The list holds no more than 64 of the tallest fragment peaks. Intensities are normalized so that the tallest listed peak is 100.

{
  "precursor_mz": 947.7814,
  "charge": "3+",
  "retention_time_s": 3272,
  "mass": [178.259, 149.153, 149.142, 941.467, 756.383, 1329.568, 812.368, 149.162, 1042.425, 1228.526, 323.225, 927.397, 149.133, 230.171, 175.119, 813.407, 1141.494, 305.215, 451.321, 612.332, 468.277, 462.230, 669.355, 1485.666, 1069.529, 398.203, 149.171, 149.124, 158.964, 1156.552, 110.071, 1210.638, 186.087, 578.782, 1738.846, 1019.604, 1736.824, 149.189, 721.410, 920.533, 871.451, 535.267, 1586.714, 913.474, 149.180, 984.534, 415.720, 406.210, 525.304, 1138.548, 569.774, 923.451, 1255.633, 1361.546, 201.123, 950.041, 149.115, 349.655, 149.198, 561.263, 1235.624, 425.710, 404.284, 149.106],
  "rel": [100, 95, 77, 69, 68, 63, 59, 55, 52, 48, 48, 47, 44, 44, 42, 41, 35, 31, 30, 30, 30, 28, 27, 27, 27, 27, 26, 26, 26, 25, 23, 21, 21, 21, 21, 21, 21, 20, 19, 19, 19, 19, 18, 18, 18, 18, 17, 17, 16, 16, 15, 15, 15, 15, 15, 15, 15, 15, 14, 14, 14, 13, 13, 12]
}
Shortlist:
- (tmtpro)-YGSGSGQQSVTGVTSVDDSNSYWR [0.99]
Modified residues: a TMTpro tag on the N-terminus | Chemical formula: C114[13C]7H182N32[15N]2O45 | Calculated mass: 2840.3174 Da | Neutral mass: 2840.322 Da | Stretches of unproven order: G12-V13, S19-W23
Annotation: b7+ at 941.467, b5+ at 756.383, y11+ at 1329.568, y6+ at 812.368, y8+ at 1042.425, y10+ at 1228.526, y7+ at 927.397, y1+ at 175.119, b6+ at 813.407, y9+ at 1141.494, intact tag at 305.215, b3+ at 612.332, b1+ at 468.277, b4+ at 669.355, y13+ at 1485.666, b8+ at 1069.529, b9+ at 1156.552, y14+ at 1586.714, a7+ at 913.474, b2+ at 525.304, b9-H2O+ at 1138.548, b7-H2O+ at 923.451, b10+ at 1255.633

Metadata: The sample derives from Mus musculus. Recorded for this sample: material: heart. The digesting enzyme was trypsin. Instrument: Orbitrap Fusion Lumos, HCD.